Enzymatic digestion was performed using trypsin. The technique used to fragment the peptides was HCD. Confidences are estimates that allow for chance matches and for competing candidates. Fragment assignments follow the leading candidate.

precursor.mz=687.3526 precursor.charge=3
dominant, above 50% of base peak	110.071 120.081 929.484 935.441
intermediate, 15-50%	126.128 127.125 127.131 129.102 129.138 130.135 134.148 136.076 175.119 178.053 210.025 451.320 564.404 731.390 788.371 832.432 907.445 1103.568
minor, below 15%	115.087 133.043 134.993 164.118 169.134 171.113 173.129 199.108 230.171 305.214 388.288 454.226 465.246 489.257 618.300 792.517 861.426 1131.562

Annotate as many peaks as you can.
y1 +R 175.119 | y3 +WQ 489.257 | y4 +E 618.300 | y5 +I 731.390 | y6 +T 832.432 | y7 +P 929.484 | y7^2 465.246 | b7 788.371 | b8 +F 935.441 | b10 +PV 1131.562 | a8 907.445 | a10 1103.568 | imm F 120.081 | imm C(cam) 133.043

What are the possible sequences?
LTC[Carbamidomethyl]RAEGFPVPTIEWQR
ID confidence: 99%

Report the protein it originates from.
Papilin (Papln, Q9EPX2, Mus musculus), residues 1063 to 1079.

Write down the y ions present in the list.
y1, y3, y4, y5, y6 and y7.

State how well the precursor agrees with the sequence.
Referenced to the computed m/z of 687.3509, the error is +2.4 ppm.